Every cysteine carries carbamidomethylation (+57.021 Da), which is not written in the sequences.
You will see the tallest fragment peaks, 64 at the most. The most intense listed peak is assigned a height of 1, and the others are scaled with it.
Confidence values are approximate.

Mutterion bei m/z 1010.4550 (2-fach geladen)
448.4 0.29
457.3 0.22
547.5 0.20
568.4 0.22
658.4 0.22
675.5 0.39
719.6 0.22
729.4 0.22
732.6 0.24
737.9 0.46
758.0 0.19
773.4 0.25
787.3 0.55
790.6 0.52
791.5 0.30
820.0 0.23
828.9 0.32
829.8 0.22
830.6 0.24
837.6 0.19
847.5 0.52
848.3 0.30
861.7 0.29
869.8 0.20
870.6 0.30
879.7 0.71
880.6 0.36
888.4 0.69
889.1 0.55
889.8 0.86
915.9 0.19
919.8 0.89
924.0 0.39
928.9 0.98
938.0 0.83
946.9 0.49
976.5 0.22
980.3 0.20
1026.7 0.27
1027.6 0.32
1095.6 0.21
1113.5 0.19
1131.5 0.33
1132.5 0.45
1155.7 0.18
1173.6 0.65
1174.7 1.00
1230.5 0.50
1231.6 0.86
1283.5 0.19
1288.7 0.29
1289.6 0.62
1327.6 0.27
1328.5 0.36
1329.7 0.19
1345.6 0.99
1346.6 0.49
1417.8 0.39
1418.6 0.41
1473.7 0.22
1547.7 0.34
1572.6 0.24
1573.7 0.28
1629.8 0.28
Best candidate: KDTEEEDFHVDQVTTVK (confident)
Share of listed intensity explained: 44% | Bond coverage: 11 of 16 | From protein: Alpha-1-antitrypsin (SERPINA1, P01009) | Residues: 225-241 | Precursor neutral mass: 2018.895 Da | Peptide ends: one end was not made by the enzyme | Order taken from the database: D2-E5, T15-K17
Matched peaks: y4 448.4, b4-NH3 457.3, y5 547.5, y6-NH3 658.4, y6 675.5, b6 732.6, y7-NH3 773.4, y7 790.6, y7 iso1 791.5, b7-NH3 830.6, b14^2+ 837.6, b7 847.5, b7 iso1 848.3, y8 889.8, y16^2+ 946.9, b8-H2O 976.5, y9 1026.7, b9-H2O 1113.5, b9 1131.5, y10-H2O 1155.7, y10 1173.6, b10 1230.5, y11 1288.7, b11-H2O 1327.6, b11 1345.6, b11 iso1 1346.6, y12 1417.8, y12 iso1 1418.6, b12 1473.7, b13 1572.6, b13 iso1 1573.7

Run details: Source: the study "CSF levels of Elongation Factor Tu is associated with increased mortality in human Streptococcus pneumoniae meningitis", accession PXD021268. In terms of species, the sample is from Homo sapiens. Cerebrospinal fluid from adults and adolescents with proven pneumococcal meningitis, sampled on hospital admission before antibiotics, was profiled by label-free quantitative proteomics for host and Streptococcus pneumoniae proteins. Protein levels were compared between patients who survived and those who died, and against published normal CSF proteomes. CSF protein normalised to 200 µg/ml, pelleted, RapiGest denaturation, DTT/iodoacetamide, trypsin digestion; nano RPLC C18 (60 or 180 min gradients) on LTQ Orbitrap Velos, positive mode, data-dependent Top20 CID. Recorded for this sample: material: cerebrospinal fluid; clinical group: pneumococcal meningitis; time: hospital admission, before antibiotics. Enzyme used for proteolysis: trypsin. The fragments were produced by CID. Fragment m/z values are accurate only to about 0.5.